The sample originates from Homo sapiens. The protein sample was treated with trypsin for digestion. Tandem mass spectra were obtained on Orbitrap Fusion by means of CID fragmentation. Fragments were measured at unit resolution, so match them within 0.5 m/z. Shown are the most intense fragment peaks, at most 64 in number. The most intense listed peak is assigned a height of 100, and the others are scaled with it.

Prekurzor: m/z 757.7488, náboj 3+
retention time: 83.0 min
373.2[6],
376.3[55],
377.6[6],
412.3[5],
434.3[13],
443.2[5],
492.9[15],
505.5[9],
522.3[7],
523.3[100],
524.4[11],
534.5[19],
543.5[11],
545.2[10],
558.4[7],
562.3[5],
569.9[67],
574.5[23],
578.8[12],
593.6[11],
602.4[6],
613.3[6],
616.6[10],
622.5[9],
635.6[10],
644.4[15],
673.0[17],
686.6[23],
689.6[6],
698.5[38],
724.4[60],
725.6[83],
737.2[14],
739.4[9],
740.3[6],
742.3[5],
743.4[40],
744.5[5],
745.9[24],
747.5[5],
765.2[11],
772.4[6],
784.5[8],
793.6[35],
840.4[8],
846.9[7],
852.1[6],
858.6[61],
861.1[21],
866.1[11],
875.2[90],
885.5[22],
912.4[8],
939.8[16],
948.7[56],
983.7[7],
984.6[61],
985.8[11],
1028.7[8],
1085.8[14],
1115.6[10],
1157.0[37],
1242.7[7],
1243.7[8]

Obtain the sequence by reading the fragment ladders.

Precursor m/z 757.7488, charge 3+, neutral mass 2270.225 Da.

y ions in order from the C-terminus, measured from water plus a proton (19.018):
y1 376.3: +357.3 = K(+229.16)
y2 523.3: +147.0 = F
y3 686.6: +163.3 = Y
y4 743.4: +56.8 = G
y5 858.6: +115.2 = D
y? 1028.7: +170.1 = a gap (could be A + V, or G + L/I, in either order)
y? 1115.6: +86.9 = S
MH+ minus the last y ion: 1155.6 = an unresolved gap

b ions, from the N-terminus, starting at a proton (1.007):
b? 574.5: +573.5 = an unresolved gap
b? 772.4: +197.9 = a gap (could be P + T, or V + V, in either order)
b? 885.5: +113.1 = L/I
b? 984.6: +99.1 = V
b? 1085.8: +101.2 = T
b? 1157.0: +71.2 = A
b? 1243.7: +86.7 = S

From these steps alone: <573.5><197.9>LVTAS<170.1>DGYFK[TMT6plex]. Each L may be isoleucine.

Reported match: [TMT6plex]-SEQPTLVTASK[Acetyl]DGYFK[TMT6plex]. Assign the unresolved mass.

The gap of 573.5 is [TMT6plex]-SEQ, calculated 573.296.
The gap of 197.9 is PT, calculated 198.100.
The gap of 170.1 is K[Acetyl], calculated 170.106.
The whole peptide comes to 2270.220 Da, against 2270.225 measured.

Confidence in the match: 0.99
Fragment ions: 376.3: y1; 523.3: y2; 686.6: y3; 743.4: y4; 858.6: y5; 1028.7: y6; 1115.6: y7; 558.4: y7++; 644.4: y9++; 574.5: b3; 772.4: b5; 885.5: b6; 984.6: b7; 1085.8: b8; 543.5: b8++; 1157.0: b9; 578.8: b9++; 1243.7: b10; 622.5: b10++; 765.2: b12++; 793.6: b13++; 875.2: b14++; 948.7: b15++; 505.5: y2-H2O; 725.6: y4-H2O; 635.6: y9-H2O++; 569.9: b9-H2O++; 698.5: b11-H2O++; 784.5: b13-H2O++; 866.1: b14-H2O++; 939.8: b15-H2O++; 534.5: b8-H2O++ or y12+++; 524.4: y2 isotope; 744.5: y4 isotope; 985.8: b7 isotope